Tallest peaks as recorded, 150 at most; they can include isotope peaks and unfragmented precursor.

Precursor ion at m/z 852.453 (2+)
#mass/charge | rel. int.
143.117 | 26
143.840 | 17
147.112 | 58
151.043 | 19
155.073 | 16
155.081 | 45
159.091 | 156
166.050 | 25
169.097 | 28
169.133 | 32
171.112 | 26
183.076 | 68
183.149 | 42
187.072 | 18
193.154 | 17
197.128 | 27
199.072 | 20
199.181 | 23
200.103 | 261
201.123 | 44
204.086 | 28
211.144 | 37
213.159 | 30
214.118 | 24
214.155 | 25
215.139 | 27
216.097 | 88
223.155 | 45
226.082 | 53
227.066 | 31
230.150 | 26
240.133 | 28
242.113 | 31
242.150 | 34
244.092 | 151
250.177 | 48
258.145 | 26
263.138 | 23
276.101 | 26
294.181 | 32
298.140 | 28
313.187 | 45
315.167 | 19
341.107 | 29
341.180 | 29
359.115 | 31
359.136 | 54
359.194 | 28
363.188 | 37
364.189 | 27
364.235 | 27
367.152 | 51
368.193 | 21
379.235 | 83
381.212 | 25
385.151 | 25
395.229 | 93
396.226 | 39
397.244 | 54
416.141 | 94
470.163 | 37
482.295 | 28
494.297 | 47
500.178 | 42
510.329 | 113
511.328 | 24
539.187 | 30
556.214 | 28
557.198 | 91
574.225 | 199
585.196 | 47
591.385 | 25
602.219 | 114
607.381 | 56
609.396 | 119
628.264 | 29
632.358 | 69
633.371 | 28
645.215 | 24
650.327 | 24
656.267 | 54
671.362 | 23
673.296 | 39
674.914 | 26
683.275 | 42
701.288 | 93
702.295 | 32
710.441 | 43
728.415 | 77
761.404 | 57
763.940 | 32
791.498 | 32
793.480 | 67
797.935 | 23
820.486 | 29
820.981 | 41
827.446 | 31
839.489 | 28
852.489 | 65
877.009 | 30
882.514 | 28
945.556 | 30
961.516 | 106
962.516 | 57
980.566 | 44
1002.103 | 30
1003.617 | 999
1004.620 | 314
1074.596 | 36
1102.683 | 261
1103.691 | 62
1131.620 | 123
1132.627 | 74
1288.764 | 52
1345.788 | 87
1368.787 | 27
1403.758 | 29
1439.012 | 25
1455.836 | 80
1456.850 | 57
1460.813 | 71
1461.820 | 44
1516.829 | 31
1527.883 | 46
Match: NEDGWVPLSVLVTFK (99%)
Cleavages seen: 11 of 14 | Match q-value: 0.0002 | Species: Drosophila melanogaster | Measured neutral mass: 1702.891 Da | Order not shown by the fragments: N1-E2, P7-L8, S9-V10
Ions assigned:
ion	m/z
y1	147.112
imm W	159.091
internal VP-CO	169.133
internal PL-CO	183.149
internal VP	197.128
internal LS	201.123
internal PL	211.144
internal VL	213.159
a2	216.097
b2-H2O	226.082
b2-NH3	227.066
b2	244.092
y2	294.181
b3-H2O	341.107
b3	359.115
internal DGW	359.136
y3	395.229
y7²⁺	397.244
b4	416.141
y4	494.297
internal PLSVL	510.329
internal PLSVL+i	511.328
a5	574.225
b5-NH3	585.196
b5	602.219
y5	607.381
internal PLSVLV	609.396
a6	673.296
b6-H2O	683.275
b6	701.288
b6+i	702.295
y7	793.480
y9	1003.617
y9+i	1004.620
y10	1102.683
y10+i	1103.691
y11	1288.764
y12	1345.788
y13	1460.813
y13+i	1461.820
Further peaks fit a co-eluting peptide: AQLTGSITKFDGALIHLIAPVKGLSLEGVLSEK [z=4] - b2 200.103, b3 313.187, y3 363.188, y6 632.358, y7 761.404, y9 961.516, y10 1074.596, y11 1131.620, b14 1403.758, y14 1455.836, b15 1516.829

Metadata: Organism: Drosophila melanogaster. The sample: material: ovary; extract: streptavidin-enriched biotinylated peptides. Cleavage enzyme: trypsin. Peptides were fragmented with HCD and the spectra were recorded on Orbitrap Eclipse.